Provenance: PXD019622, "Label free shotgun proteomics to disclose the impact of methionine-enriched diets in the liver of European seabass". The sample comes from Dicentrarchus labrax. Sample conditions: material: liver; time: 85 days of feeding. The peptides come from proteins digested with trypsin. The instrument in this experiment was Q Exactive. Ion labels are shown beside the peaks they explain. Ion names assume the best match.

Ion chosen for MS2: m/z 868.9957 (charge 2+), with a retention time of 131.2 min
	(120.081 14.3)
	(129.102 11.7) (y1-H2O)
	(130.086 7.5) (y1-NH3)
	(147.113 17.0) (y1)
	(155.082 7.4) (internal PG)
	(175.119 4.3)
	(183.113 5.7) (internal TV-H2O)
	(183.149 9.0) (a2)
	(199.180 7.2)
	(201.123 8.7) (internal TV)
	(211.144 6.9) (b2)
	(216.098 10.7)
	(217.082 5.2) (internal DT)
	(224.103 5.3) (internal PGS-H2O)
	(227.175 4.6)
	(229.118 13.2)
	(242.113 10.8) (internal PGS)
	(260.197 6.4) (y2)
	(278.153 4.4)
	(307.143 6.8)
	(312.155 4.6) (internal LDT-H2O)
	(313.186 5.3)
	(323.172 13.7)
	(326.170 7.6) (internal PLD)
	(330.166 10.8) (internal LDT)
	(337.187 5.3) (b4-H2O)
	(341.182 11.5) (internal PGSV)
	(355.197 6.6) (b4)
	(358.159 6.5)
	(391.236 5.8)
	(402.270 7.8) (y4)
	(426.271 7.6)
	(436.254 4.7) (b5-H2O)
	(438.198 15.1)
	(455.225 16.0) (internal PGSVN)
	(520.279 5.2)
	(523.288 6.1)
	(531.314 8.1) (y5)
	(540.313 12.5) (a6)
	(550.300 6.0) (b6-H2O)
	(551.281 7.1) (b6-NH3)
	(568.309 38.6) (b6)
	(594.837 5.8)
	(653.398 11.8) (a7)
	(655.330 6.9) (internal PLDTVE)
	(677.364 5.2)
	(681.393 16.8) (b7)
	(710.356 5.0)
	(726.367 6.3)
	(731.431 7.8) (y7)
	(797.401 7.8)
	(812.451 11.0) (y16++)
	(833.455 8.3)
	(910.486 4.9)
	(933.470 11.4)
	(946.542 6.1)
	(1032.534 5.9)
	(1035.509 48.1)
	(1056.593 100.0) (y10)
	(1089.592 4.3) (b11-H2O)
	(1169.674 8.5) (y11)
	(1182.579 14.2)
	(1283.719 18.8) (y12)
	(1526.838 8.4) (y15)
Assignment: IPGSVNIPLDTVEAALK [99%]
Calculated mass: 1735.9720 Da | Share of listed intensity explained: 63% | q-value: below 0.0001 | Source protein: Rhodanese domain-containing protein (tstd1, A0A8P4GGM2) | Residues: 40-56 | Species: Dicentrarchus labrax | Observed mass: 1735.977 Da
Likely also present: LDEFITHNM(+15.99)TLDQVNDAIELMK (3+, m/z 869.42): 229.118 b2, 278.153 y2, 358.159 b3, 391.236 y3, 520.279 y4, 933.470 y8, 1032.534 y9